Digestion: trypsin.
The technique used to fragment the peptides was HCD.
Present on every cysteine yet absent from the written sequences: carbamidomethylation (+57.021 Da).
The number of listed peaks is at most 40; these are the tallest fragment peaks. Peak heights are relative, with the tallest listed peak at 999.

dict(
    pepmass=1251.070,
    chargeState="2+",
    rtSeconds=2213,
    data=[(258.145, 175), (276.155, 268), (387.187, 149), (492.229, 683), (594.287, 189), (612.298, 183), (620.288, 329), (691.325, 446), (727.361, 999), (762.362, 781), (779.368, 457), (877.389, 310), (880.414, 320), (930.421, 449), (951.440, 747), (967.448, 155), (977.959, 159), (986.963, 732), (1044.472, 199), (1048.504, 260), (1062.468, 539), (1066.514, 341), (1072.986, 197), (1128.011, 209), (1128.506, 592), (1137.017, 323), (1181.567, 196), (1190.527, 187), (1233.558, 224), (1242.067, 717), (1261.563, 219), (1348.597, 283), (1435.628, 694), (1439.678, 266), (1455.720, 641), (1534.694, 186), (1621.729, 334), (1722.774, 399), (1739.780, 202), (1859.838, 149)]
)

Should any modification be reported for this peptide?
Reportable modification: yes; deamidation on N5.

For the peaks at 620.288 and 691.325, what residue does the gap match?
Peak-to-peak difference 71.037; matches alanine (A), residue mass 71.037.

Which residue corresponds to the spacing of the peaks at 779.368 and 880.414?
Gap 101.046: threonine (T), residue mass 101.048.

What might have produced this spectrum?
LDQGN[Deamidated]LHTSVSSAQGQDAAQSEEK
Certainty: firm, 98%

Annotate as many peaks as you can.
258.145 y2-H2O; 276.155 y2; 387.187 y3-H2O; 492.229 y4; 620.288 y5; 691.325 y6; 762.362 y7; 779.368 b7; 877.389 y8; 880.414 b8; 930.421 y18(2+); 967.448 b9; 977.959 y19-H2O(2+); 986.963 y19(2+); 1044.472 y20(2+); 1048.504 b10-H2O; 1062.468 y10; 1066.514 b10; 1072.986 y21(2+); 1128.011 y22-H2O(2+); 1128.506 y22-NH3(2+); 1137.017 y22(2+); 1190.527 y11; 1242.067 parent-H2O(2+); 1261.563 y12; 1348.597 y13; 1435.628 y14; 1439.678 b14; 1534.694 y15; 1621.729 y16; 1722.774 y17; 1739.780 b17; 1859.838 y18